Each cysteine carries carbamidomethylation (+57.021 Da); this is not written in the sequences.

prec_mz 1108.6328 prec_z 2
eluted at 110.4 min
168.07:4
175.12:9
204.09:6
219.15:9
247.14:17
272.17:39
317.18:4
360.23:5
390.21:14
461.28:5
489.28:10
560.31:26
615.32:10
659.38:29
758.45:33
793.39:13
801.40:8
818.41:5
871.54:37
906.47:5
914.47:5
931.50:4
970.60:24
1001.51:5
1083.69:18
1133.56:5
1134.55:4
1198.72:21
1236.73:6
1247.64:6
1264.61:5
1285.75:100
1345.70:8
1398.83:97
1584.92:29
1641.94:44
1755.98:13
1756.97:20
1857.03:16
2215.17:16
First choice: VFITNGWLSDLVIVVAVTNR 0.99
Modified residues: none
Elemental formula: C103H166N26O28
Precursor error: +6.6 ppm
Explained intensity: 84%
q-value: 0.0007
Neutral mass: 2215.251 Da
Residues the ladder does not order: V1-F2, T18-N19
Peak identities:
- 175.12: y1
- 219.15: a2
- 247.14: b2
- 360.23: b3
- 390.21: y3
- 461.28: b4
- 489.28: y4
- 560.31: y5
- 615.32: b6-NH3
- 659.38: y6
- 758.45: y7
- 801.40: b7-NH3
- 818.41: b7
- 871.54: y8
- 914.47: b8-NH3
- 931.50: b8
- 970.60: y9
- 1001.51: b9-NH3
- 1083.69: y10
- 1133.56: b10
- 1198.72: y11
- 1285.75: y12
- 1398.83: y13
- 1584.92: y14
- 1641.94: y15
- 1755.98: y16
- 1756.97: y16 iso1
- 1857.03: y17

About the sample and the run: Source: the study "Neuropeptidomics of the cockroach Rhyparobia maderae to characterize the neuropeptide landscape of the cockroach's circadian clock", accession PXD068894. Experimental condition: organism: Rhyparobia maderae; material: brain and retrocerebral complex; health: healthy adult male; extract: 50% methanol, 1% formic acid. Cleaved with trypsin. Instrument | Q Exactive Plus.